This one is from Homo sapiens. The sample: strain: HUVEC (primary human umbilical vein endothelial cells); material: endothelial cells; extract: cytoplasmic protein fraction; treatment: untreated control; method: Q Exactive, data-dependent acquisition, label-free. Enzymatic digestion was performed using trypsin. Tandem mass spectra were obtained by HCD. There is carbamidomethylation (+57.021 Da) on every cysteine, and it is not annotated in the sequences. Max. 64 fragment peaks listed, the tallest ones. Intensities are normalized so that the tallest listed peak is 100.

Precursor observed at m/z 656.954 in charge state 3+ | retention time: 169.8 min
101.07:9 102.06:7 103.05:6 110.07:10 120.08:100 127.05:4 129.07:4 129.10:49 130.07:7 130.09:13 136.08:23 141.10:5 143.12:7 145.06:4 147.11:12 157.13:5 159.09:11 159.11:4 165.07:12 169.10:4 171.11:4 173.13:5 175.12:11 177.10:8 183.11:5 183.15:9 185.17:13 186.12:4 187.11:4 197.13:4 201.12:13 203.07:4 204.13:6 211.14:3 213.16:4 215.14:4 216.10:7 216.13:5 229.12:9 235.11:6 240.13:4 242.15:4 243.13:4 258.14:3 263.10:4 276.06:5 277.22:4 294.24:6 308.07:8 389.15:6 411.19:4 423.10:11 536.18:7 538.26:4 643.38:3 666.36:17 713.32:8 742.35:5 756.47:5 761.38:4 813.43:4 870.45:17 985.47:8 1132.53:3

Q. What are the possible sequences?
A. M[Oxidation]CDLVSDFDGFSERFK
Probability correct: 99%

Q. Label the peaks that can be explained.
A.
y1 +K 147.11
y5 666.36
y7 +GF 870.45
y8 +D 985.47
y9 +F 1132.53
b2 +M[Oxidation]C 308.07
b3 +D 423.10
b4 +L 536.18
y1-H2O 129.10
y1-NH3 130.09
int CDL 389.15
immonium E 102.06
immonium F 120.08

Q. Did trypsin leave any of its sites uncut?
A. Yes; the enzyme missed 1, after R14.

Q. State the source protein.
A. Adenylosuccinate synthetase isozyme 2 (ADSS2, P30520), residues 181 to 196.

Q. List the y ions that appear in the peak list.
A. y1, y5, y7, y8 and y9.